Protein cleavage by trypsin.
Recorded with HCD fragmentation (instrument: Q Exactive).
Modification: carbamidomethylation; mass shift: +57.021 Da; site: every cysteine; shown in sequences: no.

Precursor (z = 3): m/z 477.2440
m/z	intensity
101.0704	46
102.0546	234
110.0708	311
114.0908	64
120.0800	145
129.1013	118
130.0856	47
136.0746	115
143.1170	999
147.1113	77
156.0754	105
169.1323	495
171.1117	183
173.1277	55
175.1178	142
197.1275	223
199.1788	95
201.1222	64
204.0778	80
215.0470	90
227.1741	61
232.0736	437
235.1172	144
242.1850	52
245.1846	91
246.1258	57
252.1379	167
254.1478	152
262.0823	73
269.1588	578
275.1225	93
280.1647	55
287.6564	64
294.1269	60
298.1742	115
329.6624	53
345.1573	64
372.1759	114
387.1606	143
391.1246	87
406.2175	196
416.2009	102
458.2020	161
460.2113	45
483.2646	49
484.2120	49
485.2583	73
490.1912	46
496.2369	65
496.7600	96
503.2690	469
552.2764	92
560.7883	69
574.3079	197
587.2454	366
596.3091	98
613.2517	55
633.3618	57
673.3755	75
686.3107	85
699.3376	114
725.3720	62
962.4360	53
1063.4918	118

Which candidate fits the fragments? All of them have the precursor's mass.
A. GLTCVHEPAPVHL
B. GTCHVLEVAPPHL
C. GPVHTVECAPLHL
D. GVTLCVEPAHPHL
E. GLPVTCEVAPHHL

Answer: E (GLPVTCEVAPHHL). b and y ions matched in the spectrum: 3 for A, 2 for B, 2 for C, 5 for D and 10 for E.

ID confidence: confident
Interpreted peaks:
ion	m/z
a2	143.12
y2	269.16
y4	503.27
int PVTCE	587.25
immonium H	110.07
immonium E	102.05
y5	574.31
y3	406.22
b2	171.11
y4++	252.14
int PVTC	458.20
y9	1063.49
int PVT	298.17
int PHH	372.18
int TCE	391.12
int PVTCEV	686.31
y6	673.38
y4-H2O	485.26
y5++	287.66
y1-H2O	114.09
int PVT-H2O	280.16
y8	962.44
int VTCE	490.19